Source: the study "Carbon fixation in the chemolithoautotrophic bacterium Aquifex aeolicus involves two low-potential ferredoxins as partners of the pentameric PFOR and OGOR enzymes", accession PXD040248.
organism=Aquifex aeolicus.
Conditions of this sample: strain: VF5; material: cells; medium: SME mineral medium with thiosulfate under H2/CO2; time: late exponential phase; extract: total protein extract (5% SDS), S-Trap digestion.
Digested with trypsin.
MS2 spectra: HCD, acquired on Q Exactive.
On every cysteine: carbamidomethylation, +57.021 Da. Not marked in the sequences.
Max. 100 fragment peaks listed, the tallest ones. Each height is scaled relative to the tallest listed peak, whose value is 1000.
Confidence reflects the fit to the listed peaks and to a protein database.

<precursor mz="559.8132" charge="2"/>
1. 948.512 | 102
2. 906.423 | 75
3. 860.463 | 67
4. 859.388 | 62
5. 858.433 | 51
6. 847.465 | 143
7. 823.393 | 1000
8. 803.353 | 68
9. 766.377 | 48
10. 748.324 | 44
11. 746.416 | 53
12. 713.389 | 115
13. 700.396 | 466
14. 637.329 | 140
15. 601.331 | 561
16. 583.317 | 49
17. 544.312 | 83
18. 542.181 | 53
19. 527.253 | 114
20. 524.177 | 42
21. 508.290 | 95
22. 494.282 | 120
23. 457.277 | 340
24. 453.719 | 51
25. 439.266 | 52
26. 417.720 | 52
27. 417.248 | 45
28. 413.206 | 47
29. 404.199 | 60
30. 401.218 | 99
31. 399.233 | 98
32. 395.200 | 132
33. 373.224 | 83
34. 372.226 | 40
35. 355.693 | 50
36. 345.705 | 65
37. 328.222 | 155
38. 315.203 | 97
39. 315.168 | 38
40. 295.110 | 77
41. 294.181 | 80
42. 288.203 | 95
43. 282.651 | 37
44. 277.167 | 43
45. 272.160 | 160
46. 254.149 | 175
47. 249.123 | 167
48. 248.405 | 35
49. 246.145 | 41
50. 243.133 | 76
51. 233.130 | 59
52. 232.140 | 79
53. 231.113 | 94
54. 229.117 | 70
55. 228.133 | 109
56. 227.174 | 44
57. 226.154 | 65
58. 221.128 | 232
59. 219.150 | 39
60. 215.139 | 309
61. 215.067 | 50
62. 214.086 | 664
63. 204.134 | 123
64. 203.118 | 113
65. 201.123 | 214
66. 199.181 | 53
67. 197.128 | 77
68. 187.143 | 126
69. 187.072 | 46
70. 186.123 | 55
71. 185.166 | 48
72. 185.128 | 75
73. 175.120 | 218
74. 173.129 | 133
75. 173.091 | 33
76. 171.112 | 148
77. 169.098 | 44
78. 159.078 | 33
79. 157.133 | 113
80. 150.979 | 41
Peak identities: 204.134 is y2 +GK, 457.277 is y5 +PGV, 544.312 is y6 +S, 601.331 is y7 +G, 700.396 is y8 +V, 847.465 is y9 +F, 948.512 is y10 +T, 171.112 is b2 +GL, 272.160 is b3 +T, 186.123 is y2-H2O, 583.317 is y7-H2O, 254.149 is b3-H2O, 401.218 is b4-H2O
Peptide call: GLTFVGSPGVGK
Assignment confidence: almost certain, 99%
Calculated monoisotopic mass: 1117.6132 Da
Bond coverage: 7 of 11
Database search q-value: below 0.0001
Protein match: DNA replication protein DnaC (dnaC, O67056)
Protein positions: 81-92
Observed mass: 1117.612 Da
Stretches of unproven order: G1-L2, P8-V10, G11-K12
Probable second peptide in the scan: FM[Oxidation]GEELYGR, 2+, precursor 559.25. Ions: 175.120 is y1, 232.140 is y2, 295.110 is b2, 395.200 is y3, 508.290 is y4, 637.329 is y5, 823.393 is y7